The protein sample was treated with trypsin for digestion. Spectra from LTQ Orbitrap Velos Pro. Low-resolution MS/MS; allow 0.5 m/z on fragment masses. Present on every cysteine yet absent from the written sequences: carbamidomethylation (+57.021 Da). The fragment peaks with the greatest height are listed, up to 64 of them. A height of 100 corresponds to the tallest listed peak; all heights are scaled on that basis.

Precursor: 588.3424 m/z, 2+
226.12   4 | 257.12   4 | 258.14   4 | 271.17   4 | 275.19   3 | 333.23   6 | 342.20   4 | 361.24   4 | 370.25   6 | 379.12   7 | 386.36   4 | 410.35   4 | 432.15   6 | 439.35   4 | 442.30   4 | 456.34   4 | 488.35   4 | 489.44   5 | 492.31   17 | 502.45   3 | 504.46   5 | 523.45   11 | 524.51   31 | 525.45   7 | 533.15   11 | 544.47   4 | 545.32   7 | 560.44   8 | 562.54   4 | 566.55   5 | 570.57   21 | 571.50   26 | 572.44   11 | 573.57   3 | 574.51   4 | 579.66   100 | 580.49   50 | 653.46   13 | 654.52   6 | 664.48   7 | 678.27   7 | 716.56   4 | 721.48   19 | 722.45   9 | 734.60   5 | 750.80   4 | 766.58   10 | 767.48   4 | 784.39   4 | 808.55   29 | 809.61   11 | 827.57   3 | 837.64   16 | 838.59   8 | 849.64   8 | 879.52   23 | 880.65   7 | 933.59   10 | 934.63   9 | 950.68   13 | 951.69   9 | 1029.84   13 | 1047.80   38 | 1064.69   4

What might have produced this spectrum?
{"KPIAIGGGTYAK": 0.99}

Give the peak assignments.
523.45 b_5; 524.51 y_11++; 562.54 b_6-H2O; 579.66 prec-H2O++; 653.46 y_7; 654.52 y_7 isotope; 766.58 y_8; 767.48 y_8 isotope; 837.64 y_9; 838.59 y_9 isotope; 933.59 y_10-NH3; 950.68 y_10; 951.69 y_10 isotope; 1029.84 b_11; 1047.80 y_11